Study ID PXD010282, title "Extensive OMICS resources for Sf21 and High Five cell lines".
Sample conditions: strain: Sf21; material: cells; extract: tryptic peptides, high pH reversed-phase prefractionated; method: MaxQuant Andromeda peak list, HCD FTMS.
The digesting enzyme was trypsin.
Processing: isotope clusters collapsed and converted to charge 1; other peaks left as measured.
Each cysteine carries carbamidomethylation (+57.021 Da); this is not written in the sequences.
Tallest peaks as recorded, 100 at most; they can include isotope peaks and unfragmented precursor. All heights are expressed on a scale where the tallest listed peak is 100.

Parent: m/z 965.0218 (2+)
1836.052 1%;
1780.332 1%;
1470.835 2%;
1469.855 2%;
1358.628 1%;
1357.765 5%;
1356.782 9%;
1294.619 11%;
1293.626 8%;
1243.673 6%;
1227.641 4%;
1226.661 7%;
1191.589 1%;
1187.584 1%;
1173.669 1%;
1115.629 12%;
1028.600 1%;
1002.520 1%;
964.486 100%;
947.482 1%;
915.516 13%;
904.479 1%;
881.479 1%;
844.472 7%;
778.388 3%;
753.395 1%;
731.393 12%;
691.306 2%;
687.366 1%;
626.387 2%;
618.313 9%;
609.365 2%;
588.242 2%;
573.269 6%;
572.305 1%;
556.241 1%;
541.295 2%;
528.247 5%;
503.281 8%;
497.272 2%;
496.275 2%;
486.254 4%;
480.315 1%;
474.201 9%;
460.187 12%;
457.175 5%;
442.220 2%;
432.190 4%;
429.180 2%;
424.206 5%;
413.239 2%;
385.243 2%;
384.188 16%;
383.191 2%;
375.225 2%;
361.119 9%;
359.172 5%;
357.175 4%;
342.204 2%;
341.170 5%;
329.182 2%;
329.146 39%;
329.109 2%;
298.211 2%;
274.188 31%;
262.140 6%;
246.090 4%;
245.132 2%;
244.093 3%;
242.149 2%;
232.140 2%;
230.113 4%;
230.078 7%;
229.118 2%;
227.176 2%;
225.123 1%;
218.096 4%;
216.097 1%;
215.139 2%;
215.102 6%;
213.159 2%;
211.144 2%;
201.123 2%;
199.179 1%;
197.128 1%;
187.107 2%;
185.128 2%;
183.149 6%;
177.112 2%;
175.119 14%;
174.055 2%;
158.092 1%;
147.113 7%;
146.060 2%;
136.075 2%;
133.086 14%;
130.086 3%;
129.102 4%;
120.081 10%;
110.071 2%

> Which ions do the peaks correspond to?
y1 = 147.113; y2 = 262.140; y3 = 375.225; y4 = 503.281; y5 = 618.313; y6 = 731.393; y7 = 844.472; y8 = 915.516; y9 = 1028.600; y10 = 1115.629; y11 = 1243.673; y12 = 1356.782; y13 = 1469.855; b2 = 215.102; b3 = 329.146; b4 = 460.187; b5 = 573.269; y1-H2O = 129.102; y1-NH3 = 130.086; y4-NH3 = 486.254; y11-NH3 = 1226.661; b5-NH3 = 556.241; a2 = 187.107; a4 = 432.190; int(IAL) = 298.211; int(IQS) = 329.182; int(LLD) = 342.204; int(LDQ) = 357.175; int(NMI) = 359.172; int(DNM) = 361.119; int(SIAL) = 385.243; int(ALLD) = 413.239; int(DNMI) = 474.201

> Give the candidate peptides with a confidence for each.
{"VDNMIIQSIALLDQLDK": "99%"}

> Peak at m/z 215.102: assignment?
The annotation at m/z 215.102 is b2, which stands for the first 2 residues (VD), charge 1+.

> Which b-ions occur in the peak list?
b2, b3, b4 and b5.

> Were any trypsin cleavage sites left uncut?
No missed sites.

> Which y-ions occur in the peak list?
y1, y2, y3, y4, y5, y6, y7, y8, y9, y10, y11, y12 and y13.